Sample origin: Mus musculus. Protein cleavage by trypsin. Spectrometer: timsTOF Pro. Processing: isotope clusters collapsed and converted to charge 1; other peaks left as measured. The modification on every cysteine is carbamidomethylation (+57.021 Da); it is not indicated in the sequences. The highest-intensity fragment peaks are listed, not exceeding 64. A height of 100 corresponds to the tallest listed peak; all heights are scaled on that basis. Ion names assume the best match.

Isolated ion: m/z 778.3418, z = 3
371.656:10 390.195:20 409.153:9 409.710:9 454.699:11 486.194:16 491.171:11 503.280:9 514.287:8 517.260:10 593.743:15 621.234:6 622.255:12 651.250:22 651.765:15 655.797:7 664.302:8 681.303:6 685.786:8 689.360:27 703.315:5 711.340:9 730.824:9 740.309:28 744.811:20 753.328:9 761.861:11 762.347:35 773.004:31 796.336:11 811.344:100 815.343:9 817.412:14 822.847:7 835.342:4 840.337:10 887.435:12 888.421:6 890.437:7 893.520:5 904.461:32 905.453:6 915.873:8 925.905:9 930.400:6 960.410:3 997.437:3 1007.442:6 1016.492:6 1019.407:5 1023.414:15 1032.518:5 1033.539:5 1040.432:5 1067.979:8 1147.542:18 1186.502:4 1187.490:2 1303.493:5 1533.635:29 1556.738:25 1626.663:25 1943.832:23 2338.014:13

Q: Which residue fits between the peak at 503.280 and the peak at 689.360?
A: Gap: 186.080 | Match: tryptophan (W) | Residue mass: 186.079

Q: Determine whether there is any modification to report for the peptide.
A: Yes (oxidation on M4).

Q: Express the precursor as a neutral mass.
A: Computed: 2332.004 Da. Method: (m/z − 1.00728) × 3.

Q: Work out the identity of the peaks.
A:
  390.195 y3
  503.280 y4
  689.360 y5
  817.412 y6
  904.461 y7
  1032.518 y8
  1147.542 y9
  655.797 y10^2
  1007.442 y17^2
  740.309 b6
  811.344 b7
  454.699 b8^2
  1023.414 b9
  1186.502 b10
  593.743 b10^2
  651.250 b11^2
  822.847 b14^2
  915.873 b15^2
  1943.832 b16
  887.435 y7-17
  753.328 y12-17^2
  1626.663 b14-18

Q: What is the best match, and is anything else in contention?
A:
1. RYTM(+15.99)GDAPDYDQSQWLNEK	confident

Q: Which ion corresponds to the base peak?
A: m/z 811.344 is labelled b7, which refers to the first 7 residues (RYTMGDA), charge 1+.

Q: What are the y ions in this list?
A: y3, y4, y5, y6, y7, y8, y9, y10 and y17.